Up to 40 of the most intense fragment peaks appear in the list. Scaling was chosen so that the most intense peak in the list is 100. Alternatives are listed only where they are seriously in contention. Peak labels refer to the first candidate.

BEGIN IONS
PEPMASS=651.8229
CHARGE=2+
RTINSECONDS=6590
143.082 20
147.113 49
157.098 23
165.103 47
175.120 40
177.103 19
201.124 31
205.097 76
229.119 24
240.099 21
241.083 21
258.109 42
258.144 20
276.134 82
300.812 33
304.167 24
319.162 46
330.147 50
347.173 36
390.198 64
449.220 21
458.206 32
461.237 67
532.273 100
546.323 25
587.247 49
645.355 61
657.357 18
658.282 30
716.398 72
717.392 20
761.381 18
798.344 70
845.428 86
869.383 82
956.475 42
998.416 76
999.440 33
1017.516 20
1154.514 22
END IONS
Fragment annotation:
147.113 → y1 +K
319.162 → y3 +GD
390.198 → y4 +A
461.237 → y5 +A
532.273 → y6 +A
645.355 → y7 +L
716.398 → y8 +A
845.428 → y9 +E
330.147 → b3 +(-18.01)-EAF
458.206 → b4 +Q
587.247 → b5 +E
658.282 → b6 +A
956.475 → y10-17
143.082 → internal AA
240.099 → internal QE-18
258.109 → internal QE
276.134 → internal FQ
347.173 → internal AFQ
Candidates:
1) (-18.01)-EAFQEALAAAGDK - 75%

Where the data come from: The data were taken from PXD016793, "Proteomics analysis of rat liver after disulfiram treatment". Sample source (organism): Rattus norvegicus. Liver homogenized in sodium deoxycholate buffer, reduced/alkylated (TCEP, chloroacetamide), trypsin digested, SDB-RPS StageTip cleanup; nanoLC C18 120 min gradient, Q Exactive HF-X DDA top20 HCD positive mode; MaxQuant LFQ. Sample details: strain: Sprague-Dawley; material: liver; treatment: none (standard diet alone); dose: 0 mg/kg body weight; medium: standard diet; time: 12 weeks. Proteins were digested with trypsin. The experiment used HCD for fragmentation.